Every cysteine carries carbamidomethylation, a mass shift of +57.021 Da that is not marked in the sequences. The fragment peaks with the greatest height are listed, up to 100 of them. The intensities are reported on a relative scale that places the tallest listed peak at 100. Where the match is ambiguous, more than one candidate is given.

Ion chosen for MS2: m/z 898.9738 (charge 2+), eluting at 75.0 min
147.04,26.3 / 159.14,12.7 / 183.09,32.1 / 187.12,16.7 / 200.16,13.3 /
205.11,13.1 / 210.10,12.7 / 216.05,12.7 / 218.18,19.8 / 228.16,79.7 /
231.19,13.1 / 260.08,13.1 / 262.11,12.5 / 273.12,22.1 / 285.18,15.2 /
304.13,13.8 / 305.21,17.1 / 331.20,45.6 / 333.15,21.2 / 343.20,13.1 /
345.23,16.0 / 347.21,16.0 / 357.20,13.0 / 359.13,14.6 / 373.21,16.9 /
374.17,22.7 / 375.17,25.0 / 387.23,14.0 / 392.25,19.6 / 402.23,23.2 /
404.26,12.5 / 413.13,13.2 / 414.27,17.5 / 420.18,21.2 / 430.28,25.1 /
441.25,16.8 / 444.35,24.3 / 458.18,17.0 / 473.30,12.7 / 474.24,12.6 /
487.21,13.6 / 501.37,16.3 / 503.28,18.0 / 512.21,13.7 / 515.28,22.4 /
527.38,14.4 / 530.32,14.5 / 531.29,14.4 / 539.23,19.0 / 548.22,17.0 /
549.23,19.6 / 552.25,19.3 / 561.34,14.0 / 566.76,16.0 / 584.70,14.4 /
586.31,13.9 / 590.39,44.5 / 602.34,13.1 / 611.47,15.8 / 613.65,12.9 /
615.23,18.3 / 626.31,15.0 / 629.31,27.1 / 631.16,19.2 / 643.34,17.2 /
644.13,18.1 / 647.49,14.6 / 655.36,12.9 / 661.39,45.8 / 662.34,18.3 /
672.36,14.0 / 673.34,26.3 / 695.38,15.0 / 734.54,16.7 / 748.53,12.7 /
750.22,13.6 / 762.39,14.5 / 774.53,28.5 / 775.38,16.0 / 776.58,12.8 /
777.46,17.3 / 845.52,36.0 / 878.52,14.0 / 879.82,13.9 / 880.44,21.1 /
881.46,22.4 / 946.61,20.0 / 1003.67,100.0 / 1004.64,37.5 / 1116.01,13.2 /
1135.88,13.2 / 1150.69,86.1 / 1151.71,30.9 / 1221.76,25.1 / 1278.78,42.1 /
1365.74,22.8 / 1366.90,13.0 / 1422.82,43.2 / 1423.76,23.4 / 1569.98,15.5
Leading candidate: GAVFGSGAFGTALACVLAK - 99%
Mods: only the fixed ones
Formula: C81H129N21O23S
Error: +2.2 ppm
Share of listed intensity explained: 50%
Backbone bonds with an ion: 16 of 18
Taxon: Trypanosoma brucei
Precursor neutral mass: 1795.933 Da
Order not fixed by the main ion series: G1-V3
What each peak is: 147.04 y1, 200.16 a3 or y2-H2O, 210.10 b3-H2O, 218.18 y2, 228.16 b3, 331.20 y3, 347.21 a4, 357.20 b4-H2O, 375.17 b4, 404.26 a5, 414.27 b5-H2O, 430.28 y4, 501.37 b6-H2O, 548.22 a7, 590.39 y5, 611.47 y12(2+), 629.31 b8-H2O, 643.34 y6-H2O, 647.49 b8, 661.39 y6, 662.34 y6+i, 774.53 y7, 775.38 y7+i, 845.52 y8, 946.61 y9, 1003.67 y10, 1004.64 y10+i, 1150.69 y11, 1151.71 y11+i, 1221.76 y12, 1278.78 y13, 1365.74 y14, 1366.90 y14+i, 1422.82 y15, 1423.76 y15+i, 1569.98 y16

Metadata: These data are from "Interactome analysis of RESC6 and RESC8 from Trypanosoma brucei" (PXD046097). Sample organism: Trypanosoma brucei. Experimental condition: strain: procyclic form 29-13; material: mitochondrial extract; extract: streptavidin pulldown of biotinylated proteins; genotype: RESC8-TurboID, RESC14 RNAi. Protease: trypsin. MS/MS on Orbitrap Fusion Lumos, fragmentation by HCD. Fragment tolerance: 0.5 m/z.